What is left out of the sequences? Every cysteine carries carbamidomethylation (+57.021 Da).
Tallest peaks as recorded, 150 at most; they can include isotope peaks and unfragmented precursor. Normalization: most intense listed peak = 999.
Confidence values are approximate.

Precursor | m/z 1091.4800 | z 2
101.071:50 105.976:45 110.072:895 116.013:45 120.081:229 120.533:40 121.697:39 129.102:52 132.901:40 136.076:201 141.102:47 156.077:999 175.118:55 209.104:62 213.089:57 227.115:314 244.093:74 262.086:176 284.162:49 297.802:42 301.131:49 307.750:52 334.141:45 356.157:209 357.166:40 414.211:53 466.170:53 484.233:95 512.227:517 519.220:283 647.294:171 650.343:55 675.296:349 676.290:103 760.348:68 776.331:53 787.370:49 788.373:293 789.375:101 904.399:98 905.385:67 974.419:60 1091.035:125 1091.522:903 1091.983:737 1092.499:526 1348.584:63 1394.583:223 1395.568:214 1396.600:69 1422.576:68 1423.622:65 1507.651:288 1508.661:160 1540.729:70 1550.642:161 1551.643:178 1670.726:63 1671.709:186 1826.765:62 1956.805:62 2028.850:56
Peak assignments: 156.08 is y1; 227.12 is y2; 356.16 is y3; 519.22 is y4; 760.35 is y6; 1394.58 is y12; 1507.65 is y13; 1670.73 is y14; 904.40 is y15²⁺; 262.09 is b2; 512.23 is b4; 675.30 is b5; 788.37 is b6; 1422.58 is b12; 1550.64 is b13; 209.10 is y2-H2O; 905.39 is b15-NH3²⁺; 484.23 is a4; 647.29 is a5; 244.09 is internal-DQ; 301.13 is internal-HY; 334.14 is internal-GEF; 414.21 is internal-LHY; 101.07 is imm Q; 110.07 is imm H; 120.08 is imm F; 136.08 is imm Y; 789.38 is b6+i; 1508.66 is y13+i; 1551.64 is b13+i
Matches: {"TCLHYLGEFGEDQIYEAH": "99%"}
Modified residues: only the fixed ones
Elemental formula: C97H136N24O32S
Theoretical neutral mass: 2180.9473 Da
Mass error: -0.9 ppm
Cleavages seen: 11 of 17
Protein's organism: Homo sapiens
Precursor neutral mass: 2180.945 Da
Order not fixed by the main ion series: T1-C2, G7-D12

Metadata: Sample: Homo sapiens. Sample conditions: material: formalin-fixed paraffin-embedded tumor tissue; clinical group: diffuse large B-cell lymphoma; mixed: patient tumor and super-SILAC cell line standard; extract: tryptic peptides, strong anion exchange fractionation. Tandem mass spectra were obtained by HCD.